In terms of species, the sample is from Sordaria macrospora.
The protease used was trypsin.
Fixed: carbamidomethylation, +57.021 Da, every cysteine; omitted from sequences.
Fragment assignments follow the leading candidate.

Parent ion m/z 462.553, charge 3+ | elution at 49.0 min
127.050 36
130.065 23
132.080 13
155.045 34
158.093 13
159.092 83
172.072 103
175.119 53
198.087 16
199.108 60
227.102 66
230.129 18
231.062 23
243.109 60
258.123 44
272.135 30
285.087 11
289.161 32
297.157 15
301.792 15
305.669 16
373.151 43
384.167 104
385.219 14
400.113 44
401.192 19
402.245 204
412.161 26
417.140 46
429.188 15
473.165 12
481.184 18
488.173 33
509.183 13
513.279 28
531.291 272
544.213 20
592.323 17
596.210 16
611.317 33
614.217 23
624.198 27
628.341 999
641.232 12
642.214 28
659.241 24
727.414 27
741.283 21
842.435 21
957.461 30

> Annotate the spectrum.
m/z 175.12: y1
m/z 289.16: y2
m/z 402.25: y3
m/z 531.29: y4
m/z 628.34: y5
m/z 727.41: y6
m/z 842.44: y7
m/z 957.46: y8
m/z 172.07: b2
m/z 243.11: b3
m/z 429.19: b4
m/z 544.21: b5
m/z 659.24: b6
m/z 158.09: y1-NH3
m/z 272.14: y2-NH3
m/z 385.22: y3-NH3
m/z 513.28: y4-H2O
m/z 611.32: y5-NH3
m/z 305.67: y5-H2O(2+)
m/z 155.05: b2-NH3
m/z 412.16: b4-NH3
m/z 641.23: b6-H2O
m/z 642.21: b6-NH3
m/z 741.28: b7-NH3
m/z 401.19: a4
m/z 199.11: internal PE-CO
m/z 227.10: internal PE
m/z 230.13: internal AW-CO
m/z 231.06: internal DD
m/z 258.12: internal AW
m/z 373.15: internal AWD
m/z 417.14: internal WDD
m/z 159.09: imm W

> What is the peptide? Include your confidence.
#1 GNAWDDVPEINR [confident, 99%]

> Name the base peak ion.
m/z 628.341 is labelled y5, which refers to the last 5 residues (PEINR), charge 1+.